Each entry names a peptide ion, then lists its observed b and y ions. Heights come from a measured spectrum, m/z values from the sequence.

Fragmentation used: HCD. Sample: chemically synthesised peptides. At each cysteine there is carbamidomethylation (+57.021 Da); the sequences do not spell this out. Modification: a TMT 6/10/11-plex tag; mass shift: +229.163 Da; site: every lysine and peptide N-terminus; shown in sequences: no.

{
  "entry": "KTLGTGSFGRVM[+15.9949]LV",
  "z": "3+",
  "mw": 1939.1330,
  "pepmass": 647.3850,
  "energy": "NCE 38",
  "data": [[118.086, 8, "y1+"], [231.170, 33, "y2+"], [294.218, 47, "b1++"], [344.742, 100, "b2++"], [378.206, 6, "y3+"], [401.284, 100, "b3++"], [429.794, 65, "b4++"], [477.274, 4, "y4+"], [480.318, 47, "b5++"], [508.829, 49, "b6++"], [552.345, 94, "b7++"], [587.428, 8, "b1+"], [625.879, 51, "b8++"], [633.375, 8, "y5+"], [654.390, 45, "b9++"], [688.476, 6, "b2+"], [690.397, 18, "y6+"], [732.440, 8, "b10++"], [781.975, 4, "b11++"], [837.465, 8, "y7+"], [981.519, 6, "y9+"], [1082.566, 4, "y10+"], [1139.588, 10, "y11+"], [1252.672, 4, "y12+"], [1353.719, 4, "y13+"]]
}

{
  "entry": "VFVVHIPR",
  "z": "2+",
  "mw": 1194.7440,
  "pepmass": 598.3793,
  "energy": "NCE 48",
  "data": [[175.119, 41, "y1+"], [272.172, 56, "y2+"], [329.239, 47, "b1+"], [385.256, 9, "y3+"], [476.307, 70, "b2+"], [522.315, 9, "y4+"], [575.375, 100, "b3+"], [621.383, 4, "y5+"], [674.444, 67, "b4+"], [720.452, 4, "y6+"], [811.503, 5, "b5+"], [867.520, 8, "y7+"]]
}

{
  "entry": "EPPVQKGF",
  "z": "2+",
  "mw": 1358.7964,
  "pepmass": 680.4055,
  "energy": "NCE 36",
  "data": [[359.213, 66, "b1+"], [452.776, 8, "y6++"], [456.266, 9, "b2+"], [501.303, 52, "y7++"], [553.318, 1, "b3+"], [569.355, 5, "b6++"], [580.366, 13, "y3+"], [597.866, 4, "b7++"], [652.387, 5, "b4+"], [708.424, 20, "y4+"], [780.445, 6, "b5+"], [807.493, 9, "y5+"], [904.545, 25, "y6+"], [1001.598, 100, "y7+"]]
}

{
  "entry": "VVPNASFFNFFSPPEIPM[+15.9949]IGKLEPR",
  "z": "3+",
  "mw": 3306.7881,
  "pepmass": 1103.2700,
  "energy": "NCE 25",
  "data": [[272.172, 33, "y2+"], [329.239, 16, "b1+"], [401.214, 3, "y3+"], [428.307, 49, "b2+"], [464.793, 2, "y6++"], [514.298, 3, "y4+"], [521.335, 1, "y7++"], [639.403, 2, "b4+"], [643.379, 23, "y9++"], [699.921, 13, "y10++"], [710.440, 6, "b5+"], [797.472, 8, "b6+"], [812.968, 2, "y12++"], [861.495, 100, "y13++"], [905.011, 25, "y14++"], [928.578, 5, "y6+"], [944.540, 13, "b7+"], [978.545, 7, "y15++"], [1052.079, 5, "y16++"], [1091.609, 10, "b8+"], [1109.101, 3, "y17++"], [1182.635, 3, "y18++"], [1205.652, 11, "b9+"], [1285.750, 31, "y9+"], [1299.685, 2, "y20++"], [1352.720, 7, "b10+"], [1397.756, 2, "b21++"], [1398.834, 3, "y10+"], [1440.751, 24, "y23++"], [1490.286, 6, "y24++"], [1499.788, 14, "b11+"], [1518.819, 20, "b23++"], [1586.820, 37, "b12+"], [1624.929, 7, "y12+"], [1721.982, 20, "y13+"], [1809.014, 6, "y14+"], [1909.969, 2, "b15+"]]
}

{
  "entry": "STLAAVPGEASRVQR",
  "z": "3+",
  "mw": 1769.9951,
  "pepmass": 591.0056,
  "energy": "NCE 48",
  "data": [[175.119, 29, "y1+"], [303.178, 5, "y2+"], [317.202, 16, "b1+"], [358.712, 9, "y6++"], [402.246, 9, "y3+"], [418.250, 42, "b2+"], [500.270, 14, "y9++"], [531.334, 70, "b3+"], [558.347, 3, "y4+"], [602.371, 100, "b4+"], [673.408, 37, "b5+"], [716.416, 2, "y6+"], [772.477, 3, "b6+"], [845.459, 1, "y7+"], [902.480, 1, "y8+"], [999.533, 5, "y9+"]]
}

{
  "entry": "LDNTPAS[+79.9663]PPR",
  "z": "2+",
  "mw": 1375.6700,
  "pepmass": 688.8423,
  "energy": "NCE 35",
  "data": [[175.119, 31, "y1+"], [272.172, 8, "y2+"], [343.254, 14, "b1+"], [369.224, 100, "y3+"], [458.281, 35, "b2+"], [572.324, 13, "b3+"], [673.372, 34, "b4+"], [841.462, 4, "b6+"], [919.403, 2, "y8+"]]
}

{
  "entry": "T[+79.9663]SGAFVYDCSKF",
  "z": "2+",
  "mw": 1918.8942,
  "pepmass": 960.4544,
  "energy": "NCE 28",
  "data": [[411.184, 87, "b1+"], [498.216, 14, "b2+"], [523.344, 14, "y2+"], [555.238, 16, "b3+"], [610.376, 15, "y3+"], [626.275, 37, "b4+"], [770.407, 100, "y4+"], [773.343, 25, "b5+"], [872.412, 34, "b6+"], [877.915, 44, "b11++"], [885.434, 34, "y5+"], [1035.475, 11, "b7+"], [1048.497, 56, "y6+"], [1147.566, 24, "y7+"], [1150.502, 35, "b8+"], [1294.634, 22, "y8+"], [1365.671, 10, "y9+"], [1422.693, 15, "y10+"], [1509.724, 43, "y11+"]]
}

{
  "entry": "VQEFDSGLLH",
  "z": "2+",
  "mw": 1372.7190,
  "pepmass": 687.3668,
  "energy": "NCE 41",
  "data": [[156.077, 100, "y1+"], [269.161, 13, "y2+"], [329.239, 14, "b1+"], [457.297, 15, "b2+"], [586.340, 33, "b3+"], [733.408, 10, "b4+"], [848.435, 30, "b5+"], [935.467, 19, "b6+"], [992.489, 54, "b7+"], [1105.573, 12, "b8+"], [1218.657, 15, "b9+"]]
}

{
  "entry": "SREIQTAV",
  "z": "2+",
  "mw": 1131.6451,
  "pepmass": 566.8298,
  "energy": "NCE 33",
  "data": [[118.086, 7, "y1+"], [189.123, 15, "y2+"], [290.171, 6, "y3+"], [317.202, 1, "b1+"], [358.219, 8, "b4++"], [418.230, 2, "y4+"], [422.248, 32, "b5++"], [472.772, 63, "b6++"], [508.290, 100, "b7++"], [602.346, 5, "b3+"], [715.430, 5, "b4+"], [816.457, 2, "y7+"], [843.489, 9, "b5+"], [944.536, 6, "b6+"], [1015.573, 3, "b7+"]]
}

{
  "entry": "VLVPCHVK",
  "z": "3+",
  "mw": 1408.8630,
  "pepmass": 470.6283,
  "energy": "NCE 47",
  "data": [[306.705, 4, "y3++"], [329.239, 66, "b1+"], [376.276, 54, "y1+"], [386.720, 1, "y4++"], [442.323, 100, "b2+"], [475.344, 37, "y2+"], [541.391, 59, "b3+"], [612.403, 7, "y3+"], [772.434, 1, "y4+"], [798.474, 3, "b5+"], [869.486, 1, "y5+"]]
}

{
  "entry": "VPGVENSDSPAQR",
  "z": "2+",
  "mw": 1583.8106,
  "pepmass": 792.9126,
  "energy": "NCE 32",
  "data": [[175.119, 8, "y1+"], [303.178, 1, "y2+"], [329.239, 79, "b1+"], [426.291, 1, "b2+"], [471.267, 6, "y4+"], [483.313, 2, "b3+"], [558.299, 53, "y5+"], [582.381, 3, "b4+"], [628.797, 24, "y12++"], [673.326, 2, "y6+"], [711.424, 3, "b5+"], [825.467, 1, "b6+"], [874.401, 8, "y8+"], [1003.444, 6, "y9+"], [1027.526, 20, "b8+"], [1102.512, 2, "y10+"], [1114.558, 5, "b9+"], [1159.534, 5, "y11+"], [1256.587, 100, "y12+"], [1282.648, 2, "b11+"], [1410.706, 2, "b12+"]]
}